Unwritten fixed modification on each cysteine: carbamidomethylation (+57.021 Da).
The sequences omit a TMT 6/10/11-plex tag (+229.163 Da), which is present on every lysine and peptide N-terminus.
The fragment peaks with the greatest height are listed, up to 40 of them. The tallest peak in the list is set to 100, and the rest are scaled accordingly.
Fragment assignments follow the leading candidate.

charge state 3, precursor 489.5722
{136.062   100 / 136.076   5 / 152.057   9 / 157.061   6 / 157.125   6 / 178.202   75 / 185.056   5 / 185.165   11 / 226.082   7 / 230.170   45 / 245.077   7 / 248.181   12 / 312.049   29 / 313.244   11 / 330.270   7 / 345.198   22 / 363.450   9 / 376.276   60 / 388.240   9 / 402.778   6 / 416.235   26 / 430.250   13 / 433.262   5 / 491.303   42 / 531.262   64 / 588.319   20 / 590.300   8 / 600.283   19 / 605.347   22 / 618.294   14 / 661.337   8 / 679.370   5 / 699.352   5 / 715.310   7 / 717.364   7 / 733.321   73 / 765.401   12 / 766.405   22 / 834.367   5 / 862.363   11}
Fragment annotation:
m/z 230.17: intact tag
m/z 245.08: int. DE
m/z 345.20: b1
m/z 376.28: y1
m/z 388.24: a2
m/z 416.24: b2
m/z 491.30: y2
m/z 531.26: b3
m/z 588.32: y3-NH3
m/z 590.30: a4
m/z 600.28: b4-H2O
m/z 605.35: y3
m/z 618.29: b4
m/z 715.31: b5-H2O
m/z 717.36: y4-NH3
m/z 733.32: b5
m/z 834.37: a6
m/z 862.36: b6
First choice: DADSDENDK 99%
Calculated monoisotopic mass: 1465.6938 Da
Matched intensity: 55%
Cleavages seen: 8 of 8
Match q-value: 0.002
Measured neutral mass: 1465.695 Da
Residues the ladder does not order: none

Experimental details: Sample origin: Mus musculus. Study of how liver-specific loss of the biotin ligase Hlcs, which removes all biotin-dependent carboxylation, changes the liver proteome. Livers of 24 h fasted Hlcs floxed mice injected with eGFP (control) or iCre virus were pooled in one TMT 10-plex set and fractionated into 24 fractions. Protease for the digest: trypsin. Recorded with HCD fragmentation (instrument: Orbitrap Fusion Lumos).